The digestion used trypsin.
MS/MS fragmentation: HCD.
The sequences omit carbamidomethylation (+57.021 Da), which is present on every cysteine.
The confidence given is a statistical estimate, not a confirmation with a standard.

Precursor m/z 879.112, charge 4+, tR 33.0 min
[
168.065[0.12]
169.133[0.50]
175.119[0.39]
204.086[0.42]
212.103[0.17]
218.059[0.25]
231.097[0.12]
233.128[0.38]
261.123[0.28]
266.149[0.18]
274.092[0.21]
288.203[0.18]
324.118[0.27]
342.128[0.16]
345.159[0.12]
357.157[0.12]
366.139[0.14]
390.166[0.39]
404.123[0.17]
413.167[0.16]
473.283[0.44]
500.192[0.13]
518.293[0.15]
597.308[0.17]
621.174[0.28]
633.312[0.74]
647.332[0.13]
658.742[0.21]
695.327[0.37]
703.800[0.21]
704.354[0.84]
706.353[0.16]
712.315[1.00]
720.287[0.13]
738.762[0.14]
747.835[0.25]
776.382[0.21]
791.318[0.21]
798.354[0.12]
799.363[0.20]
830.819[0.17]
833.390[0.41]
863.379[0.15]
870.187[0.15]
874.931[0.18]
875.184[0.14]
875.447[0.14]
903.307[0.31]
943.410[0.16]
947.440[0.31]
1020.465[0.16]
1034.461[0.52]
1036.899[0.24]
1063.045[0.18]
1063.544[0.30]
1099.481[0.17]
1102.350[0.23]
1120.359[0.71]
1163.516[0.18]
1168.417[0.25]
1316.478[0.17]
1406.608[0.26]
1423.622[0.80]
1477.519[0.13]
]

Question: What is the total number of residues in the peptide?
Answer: 32 residues in total.

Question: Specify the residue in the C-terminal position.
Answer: R, arginine.

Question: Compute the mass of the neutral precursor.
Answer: 3512.419 Da, where the mass equals 4 times (m/z − 1.00728).

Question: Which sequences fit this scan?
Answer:
1. GCGEGCGPQGCPVCLAEETAPYESNEACGQLR [high]

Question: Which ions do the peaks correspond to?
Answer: 175.12 is y1+, 218.06 is b2+, 231.10 is internal ET, 233.13 is internal PY-CO, 261.12 is internal PY, 288.20 is y2+, 345.16 is internal CLA, 357.16 is internal CPV, 390.17 is internal PYE, 404.12 is b4+, 473.28 is y4+, 621.17 is b6+, 633.31 is y5+, 703.80 is y12-NH3++, 704.35 is y6+, 712.32 is y12++, 720.29 is internal PYESNE, 747.84 is y13++, 798.35 is y14++, 833.39 is y7+, 903.31 is b9+, 947.44 is y8+, 1034.46 is y9+, 1099.48 is y19++, 1102.35 is b11-H2O+, 1120.36 is b11+, 1163.52 is y10+, 1316.48 is b13+, 1406.61 is y12-NH3+, 1423.62 is y12+